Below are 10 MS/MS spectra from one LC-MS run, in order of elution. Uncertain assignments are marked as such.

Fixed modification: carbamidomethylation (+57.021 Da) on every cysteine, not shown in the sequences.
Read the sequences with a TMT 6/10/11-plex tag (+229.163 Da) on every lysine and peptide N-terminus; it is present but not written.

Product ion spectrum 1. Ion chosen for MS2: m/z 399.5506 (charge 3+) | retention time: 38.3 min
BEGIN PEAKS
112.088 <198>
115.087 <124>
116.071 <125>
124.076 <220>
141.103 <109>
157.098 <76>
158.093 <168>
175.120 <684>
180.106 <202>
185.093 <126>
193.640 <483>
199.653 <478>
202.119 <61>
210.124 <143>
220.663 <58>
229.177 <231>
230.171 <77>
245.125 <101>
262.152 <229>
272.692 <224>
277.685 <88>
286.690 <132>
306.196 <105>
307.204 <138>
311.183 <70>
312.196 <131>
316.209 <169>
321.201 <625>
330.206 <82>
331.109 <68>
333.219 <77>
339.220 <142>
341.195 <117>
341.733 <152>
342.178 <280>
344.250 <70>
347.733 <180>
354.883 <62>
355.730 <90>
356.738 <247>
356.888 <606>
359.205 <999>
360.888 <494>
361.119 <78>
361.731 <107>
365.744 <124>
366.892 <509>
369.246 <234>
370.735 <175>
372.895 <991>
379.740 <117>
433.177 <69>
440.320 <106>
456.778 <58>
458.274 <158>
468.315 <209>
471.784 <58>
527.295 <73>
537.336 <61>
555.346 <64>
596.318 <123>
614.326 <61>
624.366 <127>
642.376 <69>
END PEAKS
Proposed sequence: RVSS(ph)VPSR
Certainty: 0.95
Competing matches: none in contention
Elemental formula: C44[13C]4H87N15[15N]O17P | Monoisotopic mass: 1195.6277 Da | Precursor error: +1.9 ppm | Intensity explained: 46%
Assigned peaks:
175.120	y1
262.152	y2
359.205	y3
180.106	y3^2+
458.274	y4
193.640	b1^2+
286.690	b3^2+
158.093	y1-17
245.125	y2-17
341.195	y3-18
342.178	y3-17
527.295	y5-98
614.326	y6-98
468.315	b2-17
555.346	b3-17
277.685	b3-18^2+
321.201	b4-98^2+
370.735	b5-98^2+
366.892	parent-98^3+
157.098	int(PS-28)
185.093	int(PS)
112.088	immonium R-17
230.171	cleaved tag

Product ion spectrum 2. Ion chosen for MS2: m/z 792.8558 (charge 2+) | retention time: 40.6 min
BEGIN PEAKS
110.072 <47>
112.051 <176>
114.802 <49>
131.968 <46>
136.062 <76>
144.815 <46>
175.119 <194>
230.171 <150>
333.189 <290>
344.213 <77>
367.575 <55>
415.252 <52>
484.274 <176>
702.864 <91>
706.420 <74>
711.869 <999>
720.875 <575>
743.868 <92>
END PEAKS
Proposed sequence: NAS(ph)IHASM(ox)DSAR
Certainty: 0.85
Competing matches: NASIHAS(ph)M(ox)DSAR (confidence 0.05)
The doubt is over which residue is modified.
Elemental formula: C57[13C]4H103N19[15N]O25PS | Monoisotopic mass: 1583.6966 Da | Precursor error: +0.3 ppm | Intensity explained: 33% | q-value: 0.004
Assigned peaks (best match):
175.119	y1
333.189	y3
344.213	b1
415.252	b2
484.274	b3-98
743.868	parent-98^2+
110.072	immonium H
230.171	cleaved tag

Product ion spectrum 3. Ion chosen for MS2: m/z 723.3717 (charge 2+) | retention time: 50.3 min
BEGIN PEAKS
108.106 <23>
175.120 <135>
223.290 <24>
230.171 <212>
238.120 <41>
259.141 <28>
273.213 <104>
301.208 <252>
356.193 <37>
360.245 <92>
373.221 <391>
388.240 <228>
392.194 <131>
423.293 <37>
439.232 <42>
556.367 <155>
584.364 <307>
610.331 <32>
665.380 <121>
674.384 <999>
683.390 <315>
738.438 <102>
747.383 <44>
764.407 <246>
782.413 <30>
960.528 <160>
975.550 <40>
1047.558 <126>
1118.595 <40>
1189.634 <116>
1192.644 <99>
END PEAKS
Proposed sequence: ASPVPGPGT(ph)PTR
Certainty: 0.99
Competing matches: none in contention
Elemental formula: C57[13C]4H102N16[15N]O21P | Monoisotopic mass: 1444.7278 Da | Precursor error: +0.7 ppm | Intensity explained: 77% | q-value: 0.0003
Assigned peaks:
175.120	y1
373.221	y3
301.208	b1
388.240	b2
584.364	b4
738.438	b6
259.141	y2-17
356.193	y3-17
610.331	y6-98
764.407	y8-98
960.528	y10-98
1047.558	y11-98
975.550	b9-98
273.213	a1
360.245	a2
556.367	a4
674.384	parent-98^2+
230.171	cleaved tag

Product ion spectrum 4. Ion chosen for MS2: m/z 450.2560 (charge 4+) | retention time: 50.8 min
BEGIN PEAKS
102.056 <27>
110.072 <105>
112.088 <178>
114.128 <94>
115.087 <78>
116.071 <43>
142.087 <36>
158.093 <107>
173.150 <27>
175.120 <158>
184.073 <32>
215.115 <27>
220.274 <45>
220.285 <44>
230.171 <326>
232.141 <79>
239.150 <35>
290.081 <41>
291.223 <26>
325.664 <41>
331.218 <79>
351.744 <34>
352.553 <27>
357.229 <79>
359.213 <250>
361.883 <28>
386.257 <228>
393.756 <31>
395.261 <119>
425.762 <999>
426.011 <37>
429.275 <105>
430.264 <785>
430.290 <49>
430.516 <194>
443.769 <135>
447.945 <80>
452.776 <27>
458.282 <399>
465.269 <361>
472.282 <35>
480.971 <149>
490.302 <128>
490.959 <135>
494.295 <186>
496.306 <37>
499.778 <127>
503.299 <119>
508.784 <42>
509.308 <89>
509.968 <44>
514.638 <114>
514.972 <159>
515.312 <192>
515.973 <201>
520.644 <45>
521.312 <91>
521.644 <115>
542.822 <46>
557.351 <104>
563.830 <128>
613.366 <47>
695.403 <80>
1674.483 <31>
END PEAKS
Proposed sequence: EVVRTDS(ph)LKGR
Certainty: 0.90
Competing matches: EVVRT(ph)DSLKGR (confidence 0.05)
The doubt is over which residue is modified.
Elemental formula: C68[13C]8H135N20[15N]2O25P | Monoisotopic mass: 1796.9915 Da | Precursor error: +1.9 ppm | Intensity explained: 49%
Assigned peaks (best match):
175.120	y1
232.141	y2
351.744	y4^2+
359.213	b1
458.282	b2
557.351	b3
357.229	b4^2+
465.269	b6^2+
158.093	y1-17
215.115	y2-17
386.257	y5-98^2+
443.769	y6-98^2+
494.295	y7-98^2+
499.778	b7-98^2+
331.218	a1
430.290	a2
425.762	parent-98^4+
102.056	immonium E
112.088	immonium R-17
230.171	cleaved tag
426.011	parent-98^4+ isotope

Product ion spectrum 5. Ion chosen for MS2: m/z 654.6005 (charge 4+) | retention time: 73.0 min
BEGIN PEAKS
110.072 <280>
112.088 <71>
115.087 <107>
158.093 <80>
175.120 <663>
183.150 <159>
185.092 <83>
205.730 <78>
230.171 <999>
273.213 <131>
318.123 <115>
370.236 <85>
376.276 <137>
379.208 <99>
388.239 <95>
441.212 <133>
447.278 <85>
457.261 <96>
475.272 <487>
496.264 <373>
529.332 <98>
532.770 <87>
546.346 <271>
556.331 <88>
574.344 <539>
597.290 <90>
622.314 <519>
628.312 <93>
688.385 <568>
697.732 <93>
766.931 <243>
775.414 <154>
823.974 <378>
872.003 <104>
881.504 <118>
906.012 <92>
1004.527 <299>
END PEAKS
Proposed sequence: ASSVNSPLGNKPQTLS(ph)PSHR
Certainty: 0.80
Competing matches: ASSVNSPLGNKPQT(ph)LSPSHR (confidence 0.05)
The doubt is over which residue is modified.
Assigned peaks (best match):
175.120	y1
496.264	y4
388.239	b2
475.272	b3
574.344	b4
688.385	b5
775.414	b6
158.093	y1-17
1004.527	y9-98
766.931	y12-98^2+
872.003	y14-98^2+
457.261	b3-18
556.331	b4-18
273.213	a1
447.278	a3
546.346	a4
185.092	int(SP)
529.332	int(GNK)
110.072	immonium H
112.088	immonium R-17
230.171	cleaved tag

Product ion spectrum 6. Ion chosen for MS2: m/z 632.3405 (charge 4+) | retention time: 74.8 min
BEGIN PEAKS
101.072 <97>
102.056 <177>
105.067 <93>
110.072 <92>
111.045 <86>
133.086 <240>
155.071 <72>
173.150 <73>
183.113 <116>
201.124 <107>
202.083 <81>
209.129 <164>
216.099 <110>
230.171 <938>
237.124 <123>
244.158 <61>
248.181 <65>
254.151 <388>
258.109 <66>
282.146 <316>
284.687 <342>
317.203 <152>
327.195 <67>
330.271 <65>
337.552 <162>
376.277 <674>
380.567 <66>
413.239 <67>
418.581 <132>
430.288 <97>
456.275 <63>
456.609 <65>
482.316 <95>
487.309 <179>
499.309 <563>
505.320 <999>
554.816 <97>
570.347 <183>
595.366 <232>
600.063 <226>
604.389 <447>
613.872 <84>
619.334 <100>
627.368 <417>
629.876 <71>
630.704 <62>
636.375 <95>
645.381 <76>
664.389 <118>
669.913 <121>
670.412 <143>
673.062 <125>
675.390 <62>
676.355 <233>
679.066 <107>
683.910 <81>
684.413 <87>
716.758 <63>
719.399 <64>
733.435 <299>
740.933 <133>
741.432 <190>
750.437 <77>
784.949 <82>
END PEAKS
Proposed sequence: SLS(ph)PGKENINSQEVEK
Certainty: 0.99
Competing matches: none in contention
Elemental formula: C97[13C]12H184N24[15N]3O38P | Monoisotopic mass: 2525.3347 Da | Precursor error: -0.7 ppm | Intensity explained: 57%
Assigned peaks:
376.277	y1
505.320	y2
604.389	y3
733.435	y4
317.203	b1
430.288	b2
554.816	b6^2+
619.334	b7^2+
676.355	b8^2+
487.309	y2-18
244.158	y2-18^2+
499.309	b3-98
570.347	b7-98^2+
627.368	b8-98^2+
683.910	b9-98^2+
740.933	b10-98^2+
202.083	int(NS)
216.099	int(SQ)
258.109	int(QE)
101.072	immonium Q
102.056	immonium E
230.171	cleaved tag
684.413	b9-98^2+ isotope
741.432	b10-98^2+ isotope

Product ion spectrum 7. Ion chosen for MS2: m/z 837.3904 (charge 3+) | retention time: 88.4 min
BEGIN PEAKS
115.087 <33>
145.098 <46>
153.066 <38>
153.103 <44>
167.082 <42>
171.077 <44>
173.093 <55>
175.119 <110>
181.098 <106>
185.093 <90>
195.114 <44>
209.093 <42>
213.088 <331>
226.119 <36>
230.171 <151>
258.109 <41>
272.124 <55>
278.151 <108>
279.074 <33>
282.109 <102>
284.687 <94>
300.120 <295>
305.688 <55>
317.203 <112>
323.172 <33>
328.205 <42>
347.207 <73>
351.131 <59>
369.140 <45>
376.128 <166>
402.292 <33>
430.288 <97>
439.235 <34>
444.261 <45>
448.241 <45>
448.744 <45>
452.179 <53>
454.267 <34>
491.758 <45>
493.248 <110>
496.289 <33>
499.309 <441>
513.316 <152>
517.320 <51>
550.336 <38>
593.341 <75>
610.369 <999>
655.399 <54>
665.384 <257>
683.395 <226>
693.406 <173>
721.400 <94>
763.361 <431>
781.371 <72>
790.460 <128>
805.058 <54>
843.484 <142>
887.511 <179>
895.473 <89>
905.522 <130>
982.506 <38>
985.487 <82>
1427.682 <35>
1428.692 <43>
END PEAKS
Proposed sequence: SLS(ph)PSPDSSTAADPPT(ph)PPQLR
Certainty: 0.65
Competing matches: SLSPS(ph)PDSSTAADPPT(ph)PPQLR (confidence 0.30)
The doubt is over which residue is modified.
Assigned peaks (best match):
175.119	y1
513.316	y4
610.369	y5
305.688	y5^2+
985.487	y8
493.248	y8^2+
317.203	b1
430.288	b2
781.371	b5
496.289	y4-17
593.341	y5-17
693.406	y6-98
347.207	y6-98^2+
790.460	y7-98
887.511	y8-98
444.261	y8-98^2+
499.309	b3-98
683.395	b5-98
763.361	b5-18
895.473	b7-98
982.506	b8-98
1427.682	b13-98
402.292	a2
145.098	int(TA-28)
167.082	int(PS-18)
173.093	int(TA)
185.093	int(PS)
195.114	int(PP)
213.088	int(PD)
226.119	int(PQ)
258.109	int(AAD)
279.074	int(PT(ph))
282.109	int(SPD-18)
300.120	int(SPD)
323.172	int(PPQ)
376.128	int(PPT(ph))
230.171	cleaved tag
1428.692	b13-98 isotope

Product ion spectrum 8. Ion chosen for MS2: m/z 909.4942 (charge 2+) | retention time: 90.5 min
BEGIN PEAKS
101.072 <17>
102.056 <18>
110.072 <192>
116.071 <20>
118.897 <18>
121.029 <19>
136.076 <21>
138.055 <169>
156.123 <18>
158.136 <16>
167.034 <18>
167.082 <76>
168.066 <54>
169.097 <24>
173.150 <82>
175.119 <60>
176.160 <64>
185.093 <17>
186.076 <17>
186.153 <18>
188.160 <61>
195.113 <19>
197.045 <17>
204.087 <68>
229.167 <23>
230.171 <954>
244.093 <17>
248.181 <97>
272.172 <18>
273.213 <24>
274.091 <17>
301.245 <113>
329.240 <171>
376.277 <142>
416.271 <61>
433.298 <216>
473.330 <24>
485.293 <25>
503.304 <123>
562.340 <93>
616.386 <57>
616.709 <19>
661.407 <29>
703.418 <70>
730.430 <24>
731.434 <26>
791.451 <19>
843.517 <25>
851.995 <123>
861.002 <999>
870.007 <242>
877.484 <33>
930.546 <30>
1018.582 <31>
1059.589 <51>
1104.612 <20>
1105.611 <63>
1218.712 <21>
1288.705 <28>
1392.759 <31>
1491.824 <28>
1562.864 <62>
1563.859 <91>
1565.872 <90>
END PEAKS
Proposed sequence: VSSLSSSLS(ph)VEGK
Certainty: 0.99
Competing matches: none in contention
Elemental formula: C69[13C]8H135N16[15N]2O29P | Monoisotopic mass: 1816.9589 Da | Precursor error: +8.2 ppm | Intensity explained: 42% | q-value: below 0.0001
Assigned peaks:
376.277	y1
433.298	y2
562.340	y3
661.407	y4
329.240	b1
416.271	b2
503.304	b3
616.386	b4
703.418	b5
877.484	b7
730.430	y5-98
843.517	y6-98
930.546	y7-98
1104.612	y9-98
485.293	b3-18
1059.589	b9-98
301.245	a1
102.056	immonium E
230.171	cleaved tag

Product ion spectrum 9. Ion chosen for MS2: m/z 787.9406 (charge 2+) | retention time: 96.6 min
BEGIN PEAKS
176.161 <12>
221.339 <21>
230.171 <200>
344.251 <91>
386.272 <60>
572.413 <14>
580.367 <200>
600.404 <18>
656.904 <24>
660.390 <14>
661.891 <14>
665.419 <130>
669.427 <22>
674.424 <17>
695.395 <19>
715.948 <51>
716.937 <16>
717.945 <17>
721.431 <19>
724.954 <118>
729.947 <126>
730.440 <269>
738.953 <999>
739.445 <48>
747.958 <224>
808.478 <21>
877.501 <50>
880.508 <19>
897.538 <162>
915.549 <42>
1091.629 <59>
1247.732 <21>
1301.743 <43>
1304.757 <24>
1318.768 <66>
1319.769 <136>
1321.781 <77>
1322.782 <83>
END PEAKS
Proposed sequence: RTLS(ph)IDKGF
Certainty: 0.99
Competing matches: none in contention
Elemental formula: C62[13C]8H118N15[15N]2O21P | Monoisotopic mass: 1573.8635 Da | Precursor error: +2.0 ppm | Intensity explained: 51% | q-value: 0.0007
Assigned peaks:
580.367	y3
695.395	y4
808.478	y5
386.272	b1
600.404	b3
877.501	y6-98
1091.629	y8-98
669.427	b4-98
897.538	b6-98
572.413	a3
738.953	parent-98^2+
230.171	cleaved tag

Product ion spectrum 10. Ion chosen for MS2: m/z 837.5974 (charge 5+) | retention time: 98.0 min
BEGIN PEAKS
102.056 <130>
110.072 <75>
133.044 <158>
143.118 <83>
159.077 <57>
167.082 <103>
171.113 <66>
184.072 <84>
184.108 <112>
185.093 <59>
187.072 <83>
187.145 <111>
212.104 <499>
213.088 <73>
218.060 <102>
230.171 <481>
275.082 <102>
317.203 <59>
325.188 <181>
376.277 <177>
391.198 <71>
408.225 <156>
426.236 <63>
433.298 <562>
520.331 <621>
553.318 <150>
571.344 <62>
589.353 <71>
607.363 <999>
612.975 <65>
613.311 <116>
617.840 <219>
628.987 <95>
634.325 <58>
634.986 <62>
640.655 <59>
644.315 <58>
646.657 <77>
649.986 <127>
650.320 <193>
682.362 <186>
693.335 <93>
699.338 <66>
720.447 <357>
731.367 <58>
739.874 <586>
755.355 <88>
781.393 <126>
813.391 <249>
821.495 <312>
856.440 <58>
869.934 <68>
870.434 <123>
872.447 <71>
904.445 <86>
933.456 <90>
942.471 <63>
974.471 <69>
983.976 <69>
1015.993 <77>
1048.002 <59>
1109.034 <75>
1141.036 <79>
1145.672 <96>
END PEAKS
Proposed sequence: STSENKEEDM(ox)LS(ph)GTEADAGCGLSDPNLTLSSGK
Certainty: 0.85
Competing matches: STSENKEEDM(ox)LSGT(ph)EADAGCGLSDPNLTLSSGK (confidence 0.15)
The doubt is over which residue is modified.
Elemental formula: C159[13C]12H283N41[15N]3O70PS2 | Monoisotopic mass: 4182.9430 Da | Precursor error: +1.8 ppm | Intensity explained: 75% | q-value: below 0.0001
Assigned peaks (best match):
376.277	y1
433.298	y2
520.331	y3
607.363	y4
720.447	y5
821.495	y6
1145.672	y9
317.203	b1
634.325	b4
553.318	b6^2+
617.840	b7^2+
682.362	b8^2+
739.874	b9^2+
813.391	b10^2+
869.934	b11^2+
589.353	y4-18
731.367	b9-17^2+
904.445	b12-98^2+
1048.002	b15-98^2+
1141.036	b17-98^2+
143.118	int(GL-28)
159.077	int(GT)
171.113	int(GL)
184.108	int(PN-28)
185.093	int(DP-28)
187.072	int(AD)
212.104	int(PN)
213.088	int(DP)
218.060	int(GC)
275.082	int(GCG)
325.188	int(PNL)
426.236	int(PNLT)
102.056	immonium E
133.044	immonium C(cam)
230.171	cleaved tag
870.434	b11^2+ isotope

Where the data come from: This sample is of Mus musculus origin. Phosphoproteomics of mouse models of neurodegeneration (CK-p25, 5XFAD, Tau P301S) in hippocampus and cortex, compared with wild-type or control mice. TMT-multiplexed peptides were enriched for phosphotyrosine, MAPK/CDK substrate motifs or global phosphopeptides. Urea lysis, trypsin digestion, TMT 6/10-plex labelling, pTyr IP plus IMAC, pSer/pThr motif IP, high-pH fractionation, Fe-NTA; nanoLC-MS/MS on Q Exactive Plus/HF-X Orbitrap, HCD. Experimental condition: method: TMT labelled, phosphopeptide enrichment, LC-MS/MS. For digestion, trypsin was used. Peptide fragmentation: HCD.